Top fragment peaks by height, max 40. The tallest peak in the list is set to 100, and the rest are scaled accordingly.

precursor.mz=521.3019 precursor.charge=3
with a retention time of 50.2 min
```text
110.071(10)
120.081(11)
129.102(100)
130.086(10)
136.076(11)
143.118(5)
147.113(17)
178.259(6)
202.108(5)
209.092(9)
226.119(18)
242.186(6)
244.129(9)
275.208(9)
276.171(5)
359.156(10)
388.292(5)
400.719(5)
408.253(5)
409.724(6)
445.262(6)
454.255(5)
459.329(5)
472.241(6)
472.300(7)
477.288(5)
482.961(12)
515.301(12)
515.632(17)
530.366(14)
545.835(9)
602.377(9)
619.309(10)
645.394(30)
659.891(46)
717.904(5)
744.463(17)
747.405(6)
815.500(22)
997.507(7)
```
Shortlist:
1) DKDLFKAVDAALKK [99%]
Formula: C71H120N18O21
Monoisotopic mass: 1560.8875 Da
Share of listed intensity explained: 86%
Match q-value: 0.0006
From protein: Kininogen-1 (KNG1, P01042)
Organism: Homo sapiens
Neutral mass: 1560.884 Da
Stretches of unproven order: none
Explained peaks:
147.113  y1
275.208  y2
388.292  y3
459.329  y4
530.366  y5
645.394  y6
744.463  y7
815.500  y8
408.253  y8^2+
472.300  y9^2+
545.835  y10^2+
602.377  y11^2+
659.891  y12^2+
482.961  y13^3+
244.129  b2
359.156  b3
472.241  b4
619.309  b5
747.405  b6
409.724  b7^2+
129.102  y1-H2O
130.086  y1-NH3
226.119  b2-H2O
400.719  b7-H2O^2+
515.301  p-H2O^3+
515.632  p-NH3^3+
242.186  LK internal
276.171  FK internal
120.081  imm(F)

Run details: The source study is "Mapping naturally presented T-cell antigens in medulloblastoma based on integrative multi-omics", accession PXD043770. Derived from Homo sapiens. A protease was not used on the sample before the peptides were measured. The instrument in this experiment was Orbitrap Fusion Lumos; ions were fragmented by HCD.